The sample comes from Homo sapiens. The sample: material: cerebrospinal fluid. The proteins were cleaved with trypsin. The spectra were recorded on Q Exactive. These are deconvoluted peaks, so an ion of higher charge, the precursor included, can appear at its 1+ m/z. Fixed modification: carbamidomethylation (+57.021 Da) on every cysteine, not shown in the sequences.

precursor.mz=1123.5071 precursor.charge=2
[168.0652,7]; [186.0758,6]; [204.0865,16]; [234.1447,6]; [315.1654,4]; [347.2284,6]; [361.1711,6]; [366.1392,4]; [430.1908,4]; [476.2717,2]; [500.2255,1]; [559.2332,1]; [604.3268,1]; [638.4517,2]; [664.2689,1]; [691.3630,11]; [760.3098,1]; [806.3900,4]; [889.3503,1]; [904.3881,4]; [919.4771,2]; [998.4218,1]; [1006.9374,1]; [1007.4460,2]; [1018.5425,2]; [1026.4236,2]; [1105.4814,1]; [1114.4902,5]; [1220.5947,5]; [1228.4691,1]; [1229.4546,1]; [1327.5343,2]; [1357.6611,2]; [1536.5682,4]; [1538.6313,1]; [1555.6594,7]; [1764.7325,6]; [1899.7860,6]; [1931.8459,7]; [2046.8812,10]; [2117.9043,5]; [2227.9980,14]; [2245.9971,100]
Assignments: {"y2": 234.14, "y3": 347.23, "y4": 476.27, "y5": 604.33, "y6": 691.36, "y7": 806.39, "y8": 919.48, "y9": 1018.54, "y11": 1220.59, "y12": 1357.66, "y17": 1931.85, "y18": 2046.88, "y19": 2117.90, "b3": 315.17, "b4": 430.19, "b5": 559.23, "b7": 760.31, "b8": 889.35, "b9": 1026.42, "b11": 1228.47, "b12": 1327.53, "b12 2+": 664.27, "b14": 1555.66, "b17": 1899.79, "b18 2+": 1006.94, "b14-NH3": 1538.63, "b18-NH3 2+": 998.42, "prec-H2O 2+": 1114.49, "prec": 2246.00, "b18 2+ iso1": 1007.45}
Top hit: KAN[+0.9840]DESNEHSDVIDSQELSK
Confidence: very high, 99%
Other candidates: n/a
Calculated mass: 2244.9982 Da | Error: +0.6 ppm | Share of listed intensity explained: 74% | Backbone bonds with an ion: 16 of 19 | Taxon: Homo sapiens | Neutral mass: 2245.000 Da